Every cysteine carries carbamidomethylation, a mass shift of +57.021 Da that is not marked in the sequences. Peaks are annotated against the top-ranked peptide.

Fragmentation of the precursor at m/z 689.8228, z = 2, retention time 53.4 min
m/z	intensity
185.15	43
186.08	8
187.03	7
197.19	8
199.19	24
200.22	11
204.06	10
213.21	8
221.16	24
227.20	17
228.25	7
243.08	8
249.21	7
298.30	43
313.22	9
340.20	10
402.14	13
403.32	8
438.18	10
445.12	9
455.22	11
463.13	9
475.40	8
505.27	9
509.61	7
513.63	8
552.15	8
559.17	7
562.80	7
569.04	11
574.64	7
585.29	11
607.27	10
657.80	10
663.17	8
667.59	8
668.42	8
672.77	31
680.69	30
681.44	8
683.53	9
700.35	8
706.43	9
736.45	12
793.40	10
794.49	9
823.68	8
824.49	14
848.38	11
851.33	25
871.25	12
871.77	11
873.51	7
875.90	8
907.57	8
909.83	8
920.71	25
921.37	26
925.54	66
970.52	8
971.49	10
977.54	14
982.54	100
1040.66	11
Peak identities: 185.15 [b2], 298.30 [b3], 607.27 [y5], 680.69 [precursor-H2O 2+], 736.45 [y6], 851.33 [y7], 873.51 [a8], 982.54 [y8]
Match: ALLVMDEEEDSK (0.98)
Elemental formula: C57H95N13O24S; Precursor error: -1.7 ppm; Bond coverage: 6 of 11; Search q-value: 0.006; Source protein: ESF1 homolog (Esf1, Q3V1V3); Residues: 703-714; Stretches of unproven order: A1-L2, E8-K12

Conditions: Source species: Mus musculus. The sample: material: oncogene-expressing (E1A, HRas G12V) mouse embryonic fibroblasts; genotype: Rnf144b knockdown (shRNA); medium: DMEM with 10% FBS. For digestion, trypsin was used. Spectra were acquired by HCD fragmentation; the instrument was Orbitrap Eclipse. MS2 resolution: low (0.5 m/z tolerance).